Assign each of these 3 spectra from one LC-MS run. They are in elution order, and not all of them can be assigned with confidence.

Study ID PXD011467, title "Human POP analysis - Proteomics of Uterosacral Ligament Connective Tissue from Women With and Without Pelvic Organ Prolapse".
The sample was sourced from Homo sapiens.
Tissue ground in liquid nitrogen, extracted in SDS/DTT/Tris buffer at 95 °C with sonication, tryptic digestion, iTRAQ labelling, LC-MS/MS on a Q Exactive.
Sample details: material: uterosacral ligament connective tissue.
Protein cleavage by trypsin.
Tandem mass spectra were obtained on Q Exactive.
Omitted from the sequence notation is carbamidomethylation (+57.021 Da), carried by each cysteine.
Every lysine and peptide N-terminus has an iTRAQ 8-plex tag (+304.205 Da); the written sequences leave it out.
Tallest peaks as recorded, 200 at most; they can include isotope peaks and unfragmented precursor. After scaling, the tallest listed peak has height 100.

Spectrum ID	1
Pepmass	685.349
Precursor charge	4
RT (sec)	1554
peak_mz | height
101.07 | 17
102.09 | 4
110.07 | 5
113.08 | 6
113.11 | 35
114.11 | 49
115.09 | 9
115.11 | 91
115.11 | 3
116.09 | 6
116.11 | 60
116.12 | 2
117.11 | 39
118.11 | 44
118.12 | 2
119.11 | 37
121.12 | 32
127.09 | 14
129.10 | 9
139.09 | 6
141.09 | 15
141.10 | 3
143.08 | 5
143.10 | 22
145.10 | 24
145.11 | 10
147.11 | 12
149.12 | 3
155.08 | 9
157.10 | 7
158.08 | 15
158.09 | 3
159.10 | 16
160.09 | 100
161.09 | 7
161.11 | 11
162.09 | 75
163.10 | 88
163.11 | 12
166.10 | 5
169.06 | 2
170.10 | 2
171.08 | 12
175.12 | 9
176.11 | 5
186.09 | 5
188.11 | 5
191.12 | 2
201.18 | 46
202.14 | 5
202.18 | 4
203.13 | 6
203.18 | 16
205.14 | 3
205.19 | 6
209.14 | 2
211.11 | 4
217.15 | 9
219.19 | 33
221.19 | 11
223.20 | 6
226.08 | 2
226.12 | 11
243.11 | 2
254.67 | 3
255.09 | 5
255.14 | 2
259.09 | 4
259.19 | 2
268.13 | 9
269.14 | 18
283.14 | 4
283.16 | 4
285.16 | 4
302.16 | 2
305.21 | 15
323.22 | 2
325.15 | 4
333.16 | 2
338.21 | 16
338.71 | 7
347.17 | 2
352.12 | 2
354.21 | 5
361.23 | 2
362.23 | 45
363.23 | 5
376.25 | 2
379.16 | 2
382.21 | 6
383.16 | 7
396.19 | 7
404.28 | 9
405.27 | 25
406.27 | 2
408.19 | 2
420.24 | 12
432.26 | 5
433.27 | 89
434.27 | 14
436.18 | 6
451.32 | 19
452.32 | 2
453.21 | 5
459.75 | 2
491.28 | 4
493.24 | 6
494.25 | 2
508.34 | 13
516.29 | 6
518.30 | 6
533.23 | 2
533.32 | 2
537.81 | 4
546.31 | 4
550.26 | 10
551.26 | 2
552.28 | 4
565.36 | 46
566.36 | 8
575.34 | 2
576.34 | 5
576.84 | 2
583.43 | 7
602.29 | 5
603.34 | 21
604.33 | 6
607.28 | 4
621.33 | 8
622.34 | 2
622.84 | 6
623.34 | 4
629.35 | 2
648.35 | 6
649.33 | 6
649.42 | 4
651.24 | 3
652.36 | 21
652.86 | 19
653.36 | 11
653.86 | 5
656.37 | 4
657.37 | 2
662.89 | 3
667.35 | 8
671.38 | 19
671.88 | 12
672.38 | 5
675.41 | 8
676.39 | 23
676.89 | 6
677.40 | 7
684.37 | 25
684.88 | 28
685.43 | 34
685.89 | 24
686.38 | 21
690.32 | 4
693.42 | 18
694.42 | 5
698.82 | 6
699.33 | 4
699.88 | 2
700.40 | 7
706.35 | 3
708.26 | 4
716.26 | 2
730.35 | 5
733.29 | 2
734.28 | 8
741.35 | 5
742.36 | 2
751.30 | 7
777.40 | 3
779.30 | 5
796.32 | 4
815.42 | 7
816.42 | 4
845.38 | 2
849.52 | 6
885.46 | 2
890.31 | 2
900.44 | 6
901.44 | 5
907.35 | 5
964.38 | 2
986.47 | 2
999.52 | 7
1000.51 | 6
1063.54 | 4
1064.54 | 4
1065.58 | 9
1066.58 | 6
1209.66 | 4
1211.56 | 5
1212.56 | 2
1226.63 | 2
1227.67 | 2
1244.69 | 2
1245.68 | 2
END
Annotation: no ion series assigned
Peptide: no reliable match

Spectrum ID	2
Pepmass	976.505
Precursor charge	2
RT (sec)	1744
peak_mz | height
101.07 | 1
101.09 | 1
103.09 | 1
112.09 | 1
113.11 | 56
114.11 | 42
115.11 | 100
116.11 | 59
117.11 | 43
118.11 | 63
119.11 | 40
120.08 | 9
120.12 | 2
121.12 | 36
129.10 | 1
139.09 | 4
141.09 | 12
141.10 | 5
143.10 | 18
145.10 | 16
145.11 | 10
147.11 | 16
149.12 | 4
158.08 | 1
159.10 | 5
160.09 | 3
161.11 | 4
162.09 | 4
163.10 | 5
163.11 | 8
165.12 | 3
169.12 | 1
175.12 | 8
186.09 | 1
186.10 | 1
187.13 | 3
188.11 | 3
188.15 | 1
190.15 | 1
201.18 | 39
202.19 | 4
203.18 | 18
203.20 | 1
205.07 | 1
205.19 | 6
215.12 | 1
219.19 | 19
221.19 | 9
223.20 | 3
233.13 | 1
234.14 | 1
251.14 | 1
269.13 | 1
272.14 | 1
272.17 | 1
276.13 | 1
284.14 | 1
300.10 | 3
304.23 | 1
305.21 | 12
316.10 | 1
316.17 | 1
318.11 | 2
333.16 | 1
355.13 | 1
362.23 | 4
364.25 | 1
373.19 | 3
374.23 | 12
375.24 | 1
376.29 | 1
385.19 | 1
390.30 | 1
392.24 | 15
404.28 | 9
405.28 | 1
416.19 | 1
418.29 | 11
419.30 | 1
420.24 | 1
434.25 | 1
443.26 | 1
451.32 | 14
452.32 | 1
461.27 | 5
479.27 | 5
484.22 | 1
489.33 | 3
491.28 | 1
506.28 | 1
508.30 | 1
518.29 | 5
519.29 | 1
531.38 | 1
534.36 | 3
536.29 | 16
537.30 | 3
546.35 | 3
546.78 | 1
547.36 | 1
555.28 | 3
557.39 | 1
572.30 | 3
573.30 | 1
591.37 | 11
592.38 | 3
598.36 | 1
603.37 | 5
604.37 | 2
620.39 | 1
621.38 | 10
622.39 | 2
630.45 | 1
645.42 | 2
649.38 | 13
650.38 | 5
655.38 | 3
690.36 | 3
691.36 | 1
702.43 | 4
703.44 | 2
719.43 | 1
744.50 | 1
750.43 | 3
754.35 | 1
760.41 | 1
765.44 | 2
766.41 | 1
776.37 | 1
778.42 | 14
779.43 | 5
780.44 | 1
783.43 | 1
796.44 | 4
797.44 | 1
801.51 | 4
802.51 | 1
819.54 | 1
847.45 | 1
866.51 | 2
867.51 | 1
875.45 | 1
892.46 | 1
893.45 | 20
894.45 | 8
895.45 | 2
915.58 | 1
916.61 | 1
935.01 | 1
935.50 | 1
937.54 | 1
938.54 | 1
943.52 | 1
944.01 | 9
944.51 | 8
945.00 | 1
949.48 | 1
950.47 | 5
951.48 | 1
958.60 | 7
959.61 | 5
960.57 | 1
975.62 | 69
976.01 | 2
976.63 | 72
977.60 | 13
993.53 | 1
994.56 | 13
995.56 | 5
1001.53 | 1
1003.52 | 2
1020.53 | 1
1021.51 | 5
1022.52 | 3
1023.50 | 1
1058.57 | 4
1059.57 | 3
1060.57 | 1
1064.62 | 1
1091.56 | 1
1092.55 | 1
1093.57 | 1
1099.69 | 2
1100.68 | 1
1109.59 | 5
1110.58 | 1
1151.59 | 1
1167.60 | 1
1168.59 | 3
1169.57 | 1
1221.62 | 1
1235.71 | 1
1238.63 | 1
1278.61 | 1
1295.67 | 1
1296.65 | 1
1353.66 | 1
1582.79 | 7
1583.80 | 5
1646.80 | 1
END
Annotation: [(451.32, "y1 +K"), (598.36, "y2 +M(ox)"), (655.38, "y3 +G"), (783.43, "y4 +Q"), (1001.53, "y6 +AF"), (1058.57, "y7 +G"), (392.24, "b1 +S"), (479.27, "b2 +S"), (536.29, "b3 +G"), (649.38, "b4 +I"), (778.42, "b5 +E"), (893.45, "b6 +N(deam)"), (950.47, "b7 +G"), (1021.51, "b8 +A"), (1168.59, "b9 +F"), (1296.65, "b10 +Q"), (1353.66, "b11 +G"), (534.36, "y2-CH4SO"), (591.37, "y3-CH4SO"), (719.43, "y4-CH4SO"), (766.41, "y4-NH3"), (937.54, "y6-CH4SO"), (994.56, "y7-CH4SO"), (1109.59, "y8-CH4SO"), (1238.63, "y9-CH4SO"), (461.27, "b2-H2O"), (518.29, "b3-H2O"), (760.41, "b5-H2O"), (875.45, "b6-H2O"), (1003.52, "b8-H2O"), (1278.61, "b10-H2O"), (364.25, "a1"), (508.30, "a3"), (621.38, "a4"), (750.43, "a5"), (944.01, "prec-CH4SO++"), (276.13, "int. GAF"), (101.07, "immonium Q"), (113.11, "reporter ion"), (114.11, "reporter ion"), (115.11, "reporter ion"), (116.11, "reporter ion"), (117.11, "reporter ion"), (118.11, "reporter ion"), (119.11, "reporter ion"), (120.12, "reporter ion"), (121.12, "reporter ion"), (452.32, "y1 isotope"), (519.29, "b3-H2O isotope"), (592.38, "y3-CH4SO isotope"), (622.39, "a4 isotope"), (650.38, "b4 isotope"), (779.43, "b5 isotope"), (894.45, "b6 isotope"), (895.45, "b6 2nd isotope"), (938.54, "y6-CH4SO isotope"), (944.51, "prec-CH4SO++ isotope"), (951.48, "b7 isotope"), (995.56, "y7-CH4SO isotope"), (1022.52, "b8 isotope"), (1059.57, "y7 isotope"), (1060.57, "y7 2nd isotope")]
Peptide: SSGIEN(deam)GAFQGM(ox)K with an M+1 precursor
Probability correct: 0.90
Not ruled out: nothing close
Modifications: deamidation on N6 and oxidation on M12; Formula: C69[13C]14H135N21[15N]2O28S; Calculated mass: 1949.9978 Da; Species: Homo sapiens; Order taken from the database: none

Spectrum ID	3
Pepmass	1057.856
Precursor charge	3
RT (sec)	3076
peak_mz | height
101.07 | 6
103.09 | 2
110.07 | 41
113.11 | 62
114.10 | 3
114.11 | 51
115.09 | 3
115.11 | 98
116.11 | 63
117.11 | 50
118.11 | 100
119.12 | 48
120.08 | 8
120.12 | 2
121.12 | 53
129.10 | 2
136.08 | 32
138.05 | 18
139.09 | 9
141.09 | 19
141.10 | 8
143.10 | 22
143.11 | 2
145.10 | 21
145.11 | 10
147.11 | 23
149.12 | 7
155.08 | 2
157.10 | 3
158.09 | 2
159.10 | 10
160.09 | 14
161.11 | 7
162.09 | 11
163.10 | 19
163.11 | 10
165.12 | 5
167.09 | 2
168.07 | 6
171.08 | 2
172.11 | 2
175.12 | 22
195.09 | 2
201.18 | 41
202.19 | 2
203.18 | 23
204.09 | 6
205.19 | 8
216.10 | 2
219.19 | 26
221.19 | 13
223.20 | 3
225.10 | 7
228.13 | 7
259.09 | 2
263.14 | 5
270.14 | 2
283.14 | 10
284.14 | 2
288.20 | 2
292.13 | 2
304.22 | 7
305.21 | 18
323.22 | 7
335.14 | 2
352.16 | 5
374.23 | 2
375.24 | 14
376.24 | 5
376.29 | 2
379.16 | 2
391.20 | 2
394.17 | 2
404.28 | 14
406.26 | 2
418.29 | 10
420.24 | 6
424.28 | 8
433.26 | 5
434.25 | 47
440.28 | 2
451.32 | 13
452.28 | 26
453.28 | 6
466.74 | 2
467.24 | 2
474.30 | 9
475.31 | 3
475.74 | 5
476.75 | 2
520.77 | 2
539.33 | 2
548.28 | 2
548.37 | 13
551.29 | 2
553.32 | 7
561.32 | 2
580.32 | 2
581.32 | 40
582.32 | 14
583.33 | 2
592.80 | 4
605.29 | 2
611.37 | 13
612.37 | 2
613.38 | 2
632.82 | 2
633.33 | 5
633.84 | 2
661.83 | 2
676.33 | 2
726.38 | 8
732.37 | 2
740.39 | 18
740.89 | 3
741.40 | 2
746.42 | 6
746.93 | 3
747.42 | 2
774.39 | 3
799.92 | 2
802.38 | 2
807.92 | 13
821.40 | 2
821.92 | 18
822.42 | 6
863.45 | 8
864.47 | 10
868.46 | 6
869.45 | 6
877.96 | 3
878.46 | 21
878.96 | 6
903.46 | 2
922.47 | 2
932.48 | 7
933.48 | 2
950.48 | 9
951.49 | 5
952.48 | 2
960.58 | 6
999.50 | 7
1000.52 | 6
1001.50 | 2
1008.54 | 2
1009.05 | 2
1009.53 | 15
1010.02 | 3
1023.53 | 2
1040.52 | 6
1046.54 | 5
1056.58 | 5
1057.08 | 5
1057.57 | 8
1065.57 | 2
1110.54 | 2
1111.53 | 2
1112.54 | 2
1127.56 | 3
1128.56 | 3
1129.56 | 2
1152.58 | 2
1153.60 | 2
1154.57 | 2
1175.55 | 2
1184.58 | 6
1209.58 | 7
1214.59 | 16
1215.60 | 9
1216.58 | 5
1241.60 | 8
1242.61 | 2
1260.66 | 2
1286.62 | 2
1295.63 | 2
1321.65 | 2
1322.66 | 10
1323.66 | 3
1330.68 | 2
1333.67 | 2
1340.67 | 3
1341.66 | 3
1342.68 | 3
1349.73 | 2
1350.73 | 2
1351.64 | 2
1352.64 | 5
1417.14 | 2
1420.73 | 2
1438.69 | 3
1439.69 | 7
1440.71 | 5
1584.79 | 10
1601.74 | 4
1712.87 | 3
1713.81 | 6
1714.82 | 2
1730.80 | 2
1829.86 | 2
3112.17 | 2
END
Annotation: [(175.12, "y1 +R"), (288.20, "y2 +L"), (375.24, "y3 +S"), (474.30, "y4 +V"), (611.37, "y5 +H"), (740.39, "y6 +E"), (868.46, "y7 +Q"), (999.50, "y8 +M"), (1127.56, "y9 +Q"), (1214.59, "y10 +S"), (1351.64, "y11 +H"), (676.33, "y11++"), (1438.69, "y12 +S"), (1601.74, "y13 +Y"), (452.28, "b1 +F"), (581.32, "b2 +E"), (863.45, "b5 +PGQ"), (950.48, "b6 +S"), (1184.58, "b8 +YA"), (1241.60, "b9 +G"), (1340.67, "b10 +V"), (158.09, "y1-NH3"), (1110.54, "y9-NH3"), (932.48, "b6-H2O"), (1322.66, "b10-H2O"), (1712.87, "b13-H2O"), (1713.81, "b13-NH3"), (424.28, "a1"), (553.32, "a2"), (228.13, "int. AGV"), (283.14, "int. PGQ"), (379.16, "int. QSY"), (391.20, "int. VQY"), (101.07, "immonium Q"), (110.07, "immonium H"), (136.08, "immonium Y"), (113.11, "reporter ion"), (114.10, "reporter ion"), (114.11, "reporter ion"), (115.11, "reporter ion"), (116.11, "reporter ion"), (117.11, "reporter ion"), (118.11, "reporter ion"), (119.12, "reporter ion"), (120.12, "reporter ion"), (121.12, "reporter ion"), (284.14, "int. PGQ isotope"), (376.24, "y3 isotope"), (453.28, "b1 isotope"), (475.31, "y4 isotope"), (582.32, "b2 isotope"), (583.33, "b2 2nd isotope"), (612.37, "y5 isotope"), (933.48, "b6-H2O isotope"), (951.49, "b6 isotope"), (952.48, "b6 2nd isotope"), (1111.53, "y9-NH3 isotope"), (1112.54, "y9-NH3 2nd isotope"), (1128.56, "y9 isotope"), (1129.56, "y9 2nd isotope"), (1215.60, "y10 isotope"), (1242.61, "b9 isotope"), (1323.66, "b10-H2O isotope"), (1352.64, "y11 isotope"), (1439.69, "y12 isotope"), (1714.82, "b13-NH3 isotope")]
Peptide: FEPGQSYAGVVQYSHSQMQEHVSLR with an M+3 precursor
Probability correct: 0.98
Not ruled out: nothing close
Modifications: only the fixed ones; Formula: C132[13C]7H210N39[15N]O43S; Calculated mass: 3167.5401 Da; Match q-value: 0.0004; Species: Homo sapiens; Order taken from the database: P3-Q5, Y7-A8, V11-Q12